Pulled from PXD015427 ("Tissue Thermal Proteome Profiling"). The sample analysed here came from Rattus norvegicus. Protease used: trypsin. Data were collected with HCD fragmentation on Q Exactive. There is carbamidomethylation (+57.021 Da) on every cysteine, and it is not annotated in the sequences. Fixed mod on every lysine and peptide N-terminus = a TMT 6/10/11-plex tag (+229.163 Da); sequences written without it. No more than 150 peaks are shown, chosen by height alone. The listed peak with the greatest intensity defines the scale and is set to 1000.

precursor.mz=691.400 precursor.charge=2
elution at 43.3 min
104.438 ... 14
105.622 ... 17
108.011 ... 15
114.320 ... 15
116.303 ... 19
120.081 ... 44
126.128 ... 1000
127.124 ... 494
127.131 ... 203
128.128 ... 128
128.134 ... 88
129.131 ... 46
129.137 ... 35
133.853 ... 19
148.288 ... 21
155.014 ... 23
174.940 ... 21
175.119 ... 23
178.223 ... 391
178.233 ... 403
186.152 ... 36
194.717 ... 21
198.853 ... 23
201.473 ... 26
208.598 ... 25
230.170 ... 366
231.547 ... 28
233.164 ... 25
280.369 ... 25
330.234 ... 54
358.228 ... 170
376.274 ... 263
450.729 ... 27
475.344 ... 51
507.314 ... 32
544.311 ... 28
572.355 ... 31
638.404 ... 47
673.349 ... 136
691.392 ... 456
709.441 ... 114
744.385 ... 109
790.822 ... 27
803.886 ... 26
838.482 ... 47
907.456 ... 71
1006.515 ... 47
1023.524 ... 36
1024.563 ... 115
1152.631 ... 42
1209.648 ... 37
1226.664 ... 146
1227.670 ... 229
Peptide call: QWEAYVK
Reliability: 99%
Molecular formula: C60[13C]8H102N12[15N]2O16; Calculated monoisotopic mass: 1380.7807 Da; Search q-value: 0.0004; Neutral mass: 1380.785 Da; Order not shown by the fragments: none
Peak labels:
reporter ion	126.13
reporter ion	127.12
reporter ion	127.13
reporter ion	128.13
reporter ion	128.13
reporter ion	129.13
reporter ion	129.14
cleaved tag	230.17
a1	330.23
b1	358.23
y1	376.27
y2	475.34
b2	544.31
y3	638.40
b3	673.35
prec²⁺	691.39
y4	709.44
b4	744.39
y5	838.48
b5	907.46
b6	1006.52
y6	1024.56